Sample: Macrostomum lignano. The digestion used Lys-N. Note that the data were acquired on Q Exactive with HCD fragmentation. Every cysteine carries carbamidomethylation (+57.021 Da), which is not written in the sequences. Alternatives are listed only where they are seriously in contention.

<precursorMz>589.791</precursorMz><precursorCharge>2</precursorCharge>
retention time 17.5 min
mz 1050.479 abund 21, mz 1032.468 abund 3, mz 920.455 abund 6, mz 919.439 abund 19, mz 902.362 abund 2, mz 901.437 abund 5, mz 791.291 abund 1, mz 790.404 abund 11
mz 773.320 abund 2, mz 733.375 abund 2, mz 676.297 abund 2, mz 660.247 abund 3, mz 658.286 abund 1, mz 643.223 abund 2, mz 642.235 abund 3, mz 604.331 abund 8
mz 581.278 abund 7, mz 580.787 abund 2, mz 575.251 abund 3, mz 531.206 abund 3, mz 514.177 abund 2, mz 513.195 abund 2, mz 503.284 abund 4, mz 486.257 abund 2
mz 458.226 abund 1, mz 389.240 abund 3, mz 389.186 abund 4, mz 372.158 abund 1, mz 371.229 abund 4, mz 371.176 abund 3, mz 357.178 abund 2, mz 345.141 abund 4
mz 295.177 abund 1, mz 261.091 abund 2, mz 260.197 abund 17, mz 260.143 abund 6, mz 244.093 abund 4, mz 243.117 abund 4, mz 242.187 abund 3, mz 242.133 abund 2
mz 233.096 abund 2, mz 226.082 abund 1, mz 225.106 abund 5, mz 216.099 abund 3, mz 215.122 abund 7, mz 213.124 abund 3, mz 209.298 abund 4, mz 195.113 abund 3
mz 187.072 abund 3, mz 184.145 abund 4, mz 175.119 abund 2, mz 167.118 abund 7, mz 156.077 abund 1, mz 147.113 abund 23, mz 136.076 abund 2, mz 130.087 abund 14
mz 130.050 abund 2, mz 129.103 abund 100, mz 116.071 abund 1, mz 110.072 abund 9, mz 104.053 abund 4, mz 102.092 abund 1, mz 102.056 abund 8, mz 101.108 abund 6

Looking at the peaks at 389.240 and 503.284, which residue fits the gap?
Gap 114.044: asparagine (N), residue mass 114.043.

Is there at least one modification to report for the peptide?
No modifications to list.

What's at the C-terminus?
It is lysine (K).

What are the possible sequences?
* KMEGETNELK - 0.99

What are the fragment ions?
101.108 [a1], 102.056 [E immonium], 104.053 [M immonium], 129.103 [y1-H2O], 130.087 [y1-NH3], 147.113 [y1], 187.072 [int(EG)], 216.099 [int(TN)], 226.082 [int(NE-H2O)], 233.096 [int(ME-CO)], 242.133 [b2-H2O], 242.187 [y2-H2O], 243.117 [b2-NH3], 244.093 [int(NE)], 260.143 [b2], 260.197 [y2], 261.091 [int(ME)], 345.141 [int(ETN)], 357.178 [int(NEL)], 371.176 [b3-H2O], 371.229 [y3-H2O], 372.158 [b3-NH3], 389.186 [b3], 389.240 [y3], 458.226 [int(TNEL)], 486.257 [y4-NH3], 503.284 [y4], 575.251 [b5], 580.787 [prec-H2O^2+], 581.278 [prec-NH3^2+], 604.331 [y5], 658.286 [b6-H2O], 676.297 [b6], 733.375 [y6], 773.320 [b7-NH3], 902.362 [b8-NH3], 919.439 [y8], 1032.468 [b9], 1050.479 [y9]

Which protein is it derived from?
Myosin heavy chain (BOX15_Mlig030327g1, A0A267EE99), residues 939 to 948 (shared; other genes: 4).

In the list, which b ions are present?
b2, b3, b5, b6 and b9.

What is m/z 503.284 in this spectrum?
The ion y4 gives the peak at m/z 503.284; it corresponds to the last 4 residues (NELK), charge 1+.